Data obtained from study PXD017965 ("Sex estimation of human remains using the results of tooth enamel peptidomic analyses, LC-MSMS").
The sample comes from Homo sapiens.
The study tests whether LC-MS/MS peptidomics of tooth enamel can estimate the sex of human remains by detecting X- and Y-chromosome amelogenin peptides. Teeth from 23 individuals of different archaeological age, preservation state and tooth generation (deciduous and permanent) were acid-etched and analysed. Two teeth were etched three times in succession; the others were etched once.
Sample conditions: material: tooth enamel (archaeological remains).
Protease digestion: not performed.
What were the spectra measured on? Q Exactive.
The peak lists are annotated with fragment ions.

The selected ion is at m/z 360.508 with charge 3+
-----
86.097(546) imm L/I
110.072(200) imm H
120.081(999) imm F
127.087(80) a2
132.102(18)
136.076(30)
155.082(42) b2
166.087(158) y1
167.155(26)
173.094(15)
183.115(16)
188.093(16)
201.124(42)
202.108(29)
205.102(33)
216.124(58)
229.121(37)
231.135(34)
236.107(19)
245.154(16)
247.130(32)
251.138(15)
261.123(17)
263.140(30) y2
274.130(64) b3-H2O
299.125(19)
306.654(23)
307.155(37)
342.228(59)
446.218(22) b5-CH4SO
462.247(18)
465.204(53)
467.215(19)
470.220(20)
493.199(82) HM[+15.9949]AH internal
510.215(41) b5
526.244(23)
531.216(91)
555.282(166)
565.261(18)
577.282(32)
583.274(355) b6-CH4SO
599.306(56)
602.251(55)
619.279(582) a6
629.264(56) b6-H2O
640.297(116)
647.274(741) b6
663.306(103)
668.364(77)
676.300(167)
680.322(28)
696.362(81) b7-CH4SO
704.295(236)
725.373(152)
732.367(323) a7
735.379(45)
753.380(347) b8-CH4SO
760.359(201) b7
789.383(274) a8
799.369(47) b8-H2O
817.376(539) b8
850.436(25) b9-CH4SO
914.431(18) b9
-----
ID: GPHM[+15.9949]AHLGPF
Match probability: 99%
Monoisotopic mass: 1078.5018 Da | Intensity explained: 74% | From protein: Enamelin (ENAM, Q9NRM1) | Location: 68-77 | Residues whose order the peaks leave open: G1-P2, H3-A5